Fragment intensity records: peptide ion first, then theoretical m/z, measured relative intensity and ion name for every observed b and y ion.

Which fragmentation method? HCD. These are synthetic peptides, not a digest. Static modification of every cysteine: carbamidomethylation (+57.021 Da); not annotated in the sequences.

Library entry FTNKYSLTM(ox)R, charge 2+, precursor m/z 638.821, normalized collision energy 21
175.119 / 46 (y1)
249.123 / 139 (b2)
363.166 / 164 (b3)
423.202 / 120 (y3)
457.742 / 56 (y7++)
491.261 / 367 (b4)
514.763 / 693 (y8++)
536.286 / 76 (y4)
565.287 / 251 (y9++)
623.318 / 564 (y5)
654.325 / 326 (b5)
786.381 / 999 (y6)
854.441 / 52 (b7)
914.476 / 135 (y7)
1028.519 / 117 (y8)

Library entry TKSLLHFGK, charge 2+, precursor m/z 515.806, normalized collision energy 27
147.113 / 192 (y1)
204.134 / 105 (y2)
230.150 / 329 (b2)
317.182 / 30 (b3)
351.203 / 130 (y3)
430.266 / 29 (b4)
465.282 / 123 (y8++)
488.262 / 126 (y4)
543.350 / 25 (b5)
601.346 / 135 (y5)
680.409 / 56 (b6)
714.430 / 117 (y6)
801.462 / 999 (y7)
884.499 / 35 (b8)

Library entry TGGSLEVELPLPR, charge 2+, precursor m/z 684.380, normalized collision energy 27
159.076 / 82 (b2)
175.119 / 25 (y1)
216.098 / 99 (b3)
272.172 / 241 (y2)
303.130 / 251 (b4)
385.256 / 52 (y3)
416.214 / 200 (b5)
476.777 / 6 (y8++)
482.309 / 977 (y4)
533.319 / 18 (y9++)
545.257 / 255 (b6)
595.393 / 507 (y5)
605.346 / 10 (y11++)
633.856 / 13 (y12++)
644.325 / 170 (b7)
724.435 / 947 (y6)
773.368 / 146 (b8)
823.504 / 939 (y7)
886.452 / 146 (b9)
952.546 / 999 (y8)
983.504 / 20 (b10)
1065.630 / 304 (y9)
1096.589 / 36 (b11)
1152.662 / 66 (y10)
1193.641 / 5 (b12)
1209.684 / 51 (y11)
1266.705 / 14 (y12)

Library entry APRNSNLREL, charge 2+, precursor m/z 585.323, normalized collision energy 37
132.102 / 380 (y1)
455.254 / 905 (b8++)
501.278 / 388 (y8++)
519.776 / 384 (b9++)
549.804 / 363 (y9++)
640.316 / 761 (b6)
731.405 / 453 (y6)
753.400 / 636 (b7)
845.448 / 999 (y7)

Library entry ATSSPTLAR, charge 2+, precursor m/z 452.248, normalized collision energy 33
173.092 / 256 (b2)
175.119 / 122 (y1)
246.156 / 54 (y2)
279.174 / 284 (y5++)
322.690 / 20 (y6++)
359.240 / 67 (y3)
460.288 / 198 (y4)
557.341 / 919 (y5)
644.373 / 330 (y6)
731.405 / 999 (y7)
832.452 / 44 (y8)

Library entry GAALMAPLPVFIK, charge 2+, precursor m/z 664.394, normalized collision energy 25
129.066 / 24 (b2)
147.113 / 32 (y1)
200.103 / 256 (b3)
260.197 / 10 (y2)
313.187 / 199 (b4)
407.265 / 65 (y3)
442.784 / 13 (y8++)
444.228 / 153 (b5)
515.265 / 229 (b6)
603.386 / 111 (y5)
716.471 / 9 (y6)
725.401 / 13 (b8)
813.523 / 999 (y7)
884.560 / 623 (y8)
921.523 / 11 (b10)
1015.601 / 607 (y9)
1128.685 / 46 (y10)
1181.675 / 23 (b12)

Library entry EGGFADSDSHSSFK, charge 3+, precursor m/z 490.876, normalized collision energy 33
147.113 / 325 (y1)
187.071 / 305 (b2)
244.093 / 51 (b3)
294.181 / 109 (y2)
303.156 / 50 (y5++)
346.672 / 224 (y6++)
381.213 / 121 (y3)
404.185 / 131 (y7++)
447.701 / 722 (y8++)
468.245 / 356 (y4)
505.215 / 999 (y9++)
540.733 / 950 (y10++)
605.304 / 197 (y5)
614.267 / 24 (y11++)
642.778 / 37 (y12++)
692.336 / 312 (y6)
807.363 / 226 (y7)
894.395 / 345 (y8)
1009.422 / 190 (y9)
1080.459 / 94 (y10)

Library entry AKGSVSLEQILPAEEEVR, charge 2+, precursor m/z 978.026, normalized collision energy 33
175.119 / 102 (y1)
200.139 / 71 (b2)
257.161 / 19 (b3)
274.187 / 145 (y2)
344.193 / 45 (b4)
403.230 / 54 (y3)
443.261 / 96 (b5)
530.293 / 48 (b6)
532.273 / 97 (y4)
643.377 / 77 (b7)
661.315 / 48 (y5)
732.352 / 55 (y6)
772.420 / 67 (b8)
829.405 / 999 (y7)
900.479 / 126 (b9)
942.489 / 544 (y8)
942.507 / 544 (y17++)
1013.563 / 124 (b10)
1055.573 / 295 (y9)
1126.647 / 129 (b11)
1183.632 / 269 (y10)
1312.674 / 332 (y11)
1425.758 / 130 (y12)
1512.790 / 284 (y13)
1611.859 / 46 (y14)
1755.912 / 20 (y16)

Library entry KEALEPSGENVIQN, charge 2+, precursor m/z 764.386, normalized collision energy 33
133.061 / 279 (y1)
258.145 / 135 (b2)
261.119 / 999 (y2)
329.182 / 118 (b3)
374.203 / 203 (y3)
442.266 / 258 (b4)
471.232 / 45 (b9++)
528.254 / 254 (b10++)
571.309 / 884 (b5)
577.788 / 353 (b11++)
587.315 / 15 (y5)
668.361 / 33 (b6)
698.359 / 72 (b13++)
755.393 / 110 (b7)
812.415 / 89 (b8)
941.457 / 271 (b9)
957.464 / 141 (y9)
1055.500 / 615 (b10)
1154.569 / 636 (b11)
1267.653 / 285 (b12)
1395.711 / 17 (b13)

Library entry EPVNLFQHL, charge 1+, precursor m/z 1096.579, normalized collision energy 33
269.161 / 999 (y2)
326.171 / 33 (b3)
397.219 / 210 (y3)
440.214 / 200 (b4)
544.288 / 455 (y4)
553.298 / 319 (b5)
657.372 / 184 (y5)
700.366 / 236 (b6)
771.415 / 267 (y6)
828.425 / 237 (b7)
870.483 / 45 (y7)
965.484 / 346 (b8)
967.536 / 200 (y8)

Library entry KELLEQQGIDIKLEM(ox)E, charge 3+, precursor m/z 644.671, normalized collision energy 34
148.060 / 913 (y1)
258.145 / 367 (b2)
295.096 / 697 (y2)
307.181 / 150 (b5++)
371.229 / 954 (b3)
424.138 / 115 (y3)
435.240 / 113 (b7++)
447.218 / 19 (y7++)
463.751 / 292 (b8++)
484.313 / 917 (b4)
537.222 / 213 (y4)
577.806 / 29 (b10++)
613.356 / 850 (b5)
634.348 / 26 (b11++)
665.317 / 636 (y5)
741.414 / 483 (b6)
754.938 / 33 (b13++)
778.401 / 462 (y6)
819.459 / 48 (b14++)
869.473 / 130 (b7)
893.428 / 999 (y7)
902.456 / 83 (y15++)
926.494 / 525 (b8)
1006.513 / 120 (y8)
1039.578 / 44 (b9)
1063.534 / 254 (y9)
1154.605 / 110 (b10)
1267.689 / 28 (b11)

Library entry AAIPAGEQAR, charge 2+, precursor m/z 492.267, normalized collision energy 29
143.081 / 38 (b2)
175.119 / 12 (y1)
246.156 / 4 (y2)
256.166 / 53 (b3)
353.218 / 2 (b4)
364.688 / 999 (y7++)
374.215 / 22 (y3)
421.230 / 63 (y8++)
503.257 / 9 (y4)
560.279 / 152 (y5)
631.316 / 164 (y6)
728.369 / 838 (y7)
841.453 / 12 (y8)